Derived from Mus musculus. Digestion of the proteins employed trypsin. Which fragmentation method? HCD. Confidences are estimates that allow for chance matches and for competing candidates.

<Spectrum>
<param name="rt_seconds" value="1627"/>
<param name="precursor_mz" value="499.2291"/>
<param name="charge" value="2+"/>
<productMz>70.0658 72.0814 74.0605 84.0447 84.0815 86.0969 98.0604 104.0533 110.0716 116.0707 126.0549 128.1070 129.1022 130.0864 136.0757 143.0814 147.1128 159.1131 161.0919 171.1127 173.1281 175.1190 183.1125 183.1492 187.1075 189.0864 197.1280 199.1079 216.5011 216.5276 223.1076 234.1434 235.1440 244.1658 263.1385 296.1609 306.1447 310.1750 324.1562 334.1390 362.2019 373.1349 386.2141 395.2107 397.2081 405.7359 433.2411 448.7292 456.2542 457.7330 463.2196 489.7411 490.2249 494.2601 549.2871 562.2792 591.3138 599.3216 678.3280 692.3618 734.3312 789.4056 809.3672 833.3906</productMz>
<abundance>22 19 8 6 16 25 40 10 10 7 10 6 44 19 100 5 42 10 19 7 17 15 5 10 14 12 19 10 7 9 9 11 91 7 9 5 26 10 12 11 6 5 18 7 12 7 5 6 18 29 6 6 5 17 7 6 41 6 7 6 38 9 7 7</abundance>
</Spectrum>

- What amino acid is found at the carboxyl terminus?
  Lysine [K].

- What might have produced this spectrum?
  TSMESDLSK
Confidence: near certain
Alternative assignments: none close

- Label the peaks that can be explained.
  {"a1": 74.06, "E-18 immonium": 84.04, "K-17 immonium": 84.08, "L/I immonium": 86.10, "M immonium": 104.05, "y1-18": 129.10, "y1-17": 130.09, "y1": 147.11, "a2": 161.09, "b2": 189.09, "y2": 234.14, "parent-18(2+)": 490.22, "y5": 549.29, "y6": 678.33, "y7": 809.37}

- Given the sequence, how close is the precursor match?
  A theoretical m/z of 499.2290 puts the error at +0.3 ppm.

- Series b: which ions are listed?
  b2.

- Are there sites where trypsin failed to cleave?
  Count: 0.

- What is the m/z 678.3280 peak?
  m/z 678.3280 = y6; the last 6 residues (ESDLSK), charge 1+.